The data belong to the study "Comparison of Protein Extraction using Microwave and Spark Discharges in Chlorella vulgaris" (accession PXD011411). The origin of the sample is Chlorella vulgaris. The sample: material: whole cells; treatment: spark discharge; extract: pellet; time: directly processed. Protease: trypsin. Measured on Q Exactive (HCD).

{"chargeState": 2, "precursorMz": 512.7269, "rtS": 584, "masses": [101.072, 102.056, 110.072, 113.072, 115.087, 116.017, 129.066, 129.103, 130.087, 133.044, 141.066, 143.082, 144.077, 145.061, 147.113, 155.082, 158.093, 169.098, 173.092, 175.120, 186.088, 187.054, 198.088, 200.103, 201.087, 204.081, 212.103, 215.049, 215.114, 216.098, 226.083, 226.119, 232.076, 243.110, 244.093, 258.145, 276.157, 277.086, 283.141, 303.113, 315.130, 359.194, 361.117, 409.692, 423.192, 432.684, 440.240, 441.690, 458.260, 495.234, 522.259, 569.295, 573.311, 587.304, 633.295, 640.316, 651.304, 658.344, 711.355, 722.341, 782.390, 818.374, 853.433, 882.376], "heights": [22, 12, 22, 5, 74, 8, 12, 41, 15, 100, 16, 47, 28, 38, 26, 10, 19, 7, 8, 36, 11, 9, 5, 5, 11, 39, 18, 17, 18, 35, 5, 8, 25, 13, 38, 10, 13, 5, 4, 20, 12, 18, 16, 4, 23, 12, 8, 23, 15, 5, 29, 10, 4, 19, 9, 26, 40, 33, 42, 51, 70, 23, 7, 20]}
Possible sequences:
1. AAC[+57.0215]AEVM[+15.9949]EK (confidence 99%)
Formula: C40H69N11O16S2 | Error: +2.7 ppm | Share of listed intensity explained: 50% | Backbone bonds with an ion: 7 of 8 | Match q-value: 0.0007 | Protein's organism: Chlorella vulgaris | Precursor neutral mass: 1023.439 Da | Residues the ladder does not order: none
Labelled peaks: imm(E) = 102.056 | a2 = 115.087 | y1-H2O = 129.103 | y1-NH3 = 130.087 | imm(C(cam)) = 133.044 | b2 = 143.082 | y1 = 147.113 | y2-H2O = 258.145 | y2 = 276.157 | b3 = 303.113 | y3-CH4SO = 359.194 | int. C[+57.0215]AE = 361.117 | y7-CH4SO++ = 409.692 | y3 = 423.192 | y7-H2O++ = 432.684 | y7++ = 441.690 | y4-CH4SO = 458.260 | y4 = 522.259 | y5-CH4SO = 587.304 | y5-H2O = 633.295 | y5 = 651.304 | y6-CH4SO = 658.344 | y6 = 722.341 | y7-CH4SO = 818.374 | y7 = 882.376